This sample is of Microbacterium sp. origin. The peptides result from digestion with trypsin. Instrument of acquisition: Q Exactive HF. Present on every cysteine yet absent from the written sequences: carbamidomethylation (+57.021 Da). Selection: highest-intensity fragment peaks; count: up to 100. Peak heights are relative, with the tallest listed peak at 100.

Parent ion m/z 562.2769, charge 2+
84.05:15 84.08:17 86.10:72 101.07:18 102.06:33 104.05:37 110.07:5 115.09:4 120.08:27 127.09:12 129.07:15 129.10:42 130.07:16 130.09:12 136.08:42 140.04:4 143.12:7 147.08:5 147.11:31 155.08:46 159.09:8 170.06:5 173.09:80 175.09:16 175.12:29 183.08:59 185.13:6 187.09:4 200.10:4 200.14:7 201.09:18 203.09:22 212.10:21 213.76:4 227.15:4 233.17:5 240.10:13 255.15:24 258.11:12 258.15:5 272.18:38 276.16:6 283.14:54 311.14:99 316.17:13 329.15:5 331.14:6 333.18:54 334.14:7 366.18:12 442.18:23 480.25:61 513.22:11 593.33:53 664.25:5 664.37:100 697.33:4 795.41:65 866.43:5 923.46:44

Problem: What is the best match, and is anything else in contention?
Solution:
1) EAGAMALFGEK - 0.99

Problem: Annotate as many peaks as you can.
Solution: y6 (664.37), b4-H2O (311.14), a2 (173.09), Imm-L/I (86.10), y7 (795.41), y4 (480.25), b2-H2O (183.08), y3 (333.18), y5 (593.33), y9 (923.46), y1-H2O (129.10), Imm-M (104.05), a1 (102.06), y1 (147.11), Imm-F (120.08), b5-H2O (442.18), AM internal (203.09), AG-CO internal (101.07), b2 (201.09), Imm-K-NH3 (84.08), AM-CO internal (175.09), Imm-E-H2O (84.05), AG internal (129.07), b3-H2O (240.10), MAL internal (316.17), b3 (258.11), y1-NH3 (130.09), FGE internal (334.14), AGAM internal (331.14), AL internal (185.13), y2 (276.16), b4 (329.15), y2-H2O (258.15), AGA internal (200.10)